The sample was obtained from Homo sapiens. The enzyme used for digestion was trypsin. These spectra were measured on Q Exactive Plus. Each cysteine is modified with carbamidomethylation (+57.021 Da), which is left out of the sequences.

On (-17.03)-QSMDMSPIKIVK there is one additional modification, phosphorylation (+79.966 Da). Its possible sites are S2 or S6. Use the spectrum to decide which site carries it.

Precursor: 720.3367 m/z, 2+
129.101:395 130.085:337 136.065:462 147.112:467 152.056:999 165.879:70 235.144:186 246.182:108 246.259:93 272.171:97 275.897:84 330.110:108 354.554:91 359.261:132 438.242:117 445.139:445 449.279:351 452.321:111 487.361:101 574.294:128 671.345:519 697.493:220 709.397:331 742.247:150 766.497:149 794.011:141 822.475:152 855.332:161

The site is S6, that is, (-17.03)-QSMDMS(+79.97)PIKIVK. The assignment to S6 agrees with b3 at 330.110 and b4 at 445.139, while the assignment to S2 does not.

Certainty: very high
Ions assigned:
ion	m/z
y1 +K	147.112
y2 +V	246.182
y3 +I	359.261
y4 +K	487.361
y6 +PI	697.493
b3 +(-17.03)-QSM	330.110
b4 +D	445.139
y1-H2O	129.101
y1-NH3	130.085
y8-H3PO4²⁺	449.279
b7-H3PO4	742.247
b8-H3PO4	855.332
precursor-H3PO4²⁺	671.345
PIKI internal	452.321